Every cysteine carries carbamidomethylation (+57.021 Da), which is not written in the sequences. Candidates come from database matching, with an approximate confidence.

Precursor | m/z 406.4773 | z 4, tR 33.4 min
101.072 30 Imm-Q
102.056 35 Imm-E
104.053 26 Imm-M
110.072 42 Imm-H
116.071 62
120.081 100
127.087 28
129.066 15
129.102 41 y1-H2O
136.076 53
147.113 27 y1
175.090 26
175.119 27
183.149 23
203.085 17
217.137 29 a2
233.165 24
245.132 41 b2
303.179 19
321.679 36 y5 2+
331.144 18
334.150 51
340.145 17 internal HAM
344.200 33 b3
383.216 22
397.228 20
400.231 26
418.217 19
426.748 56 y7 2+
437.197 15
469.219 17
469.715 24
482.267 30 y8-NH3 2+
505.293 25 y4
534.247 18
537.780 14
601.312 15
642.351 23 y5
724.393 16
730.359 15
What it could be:
1. MLVVAEQPLHAMRK | highly likely, 90%
Modifications: none
Precursor error: +0.3 ppm
Matched intensity: 42%
Bond coverage: 6 of 13
Species: Homo sapiens
Neutral mass: 1621.880 Da
Order not shown by the fragments: M1-L2, V4-Q7, P8-L9, A11-R13

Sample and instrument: The sample was prepared from Homo sapiens. Sample conditions: strain: HEK293T; medium: DMEM with 10% fetal calf serum and 2 mM glutamine; method: Q Exactive, HCD, label-free. The protease here was trypsin. Acquired with HCD fragmentation.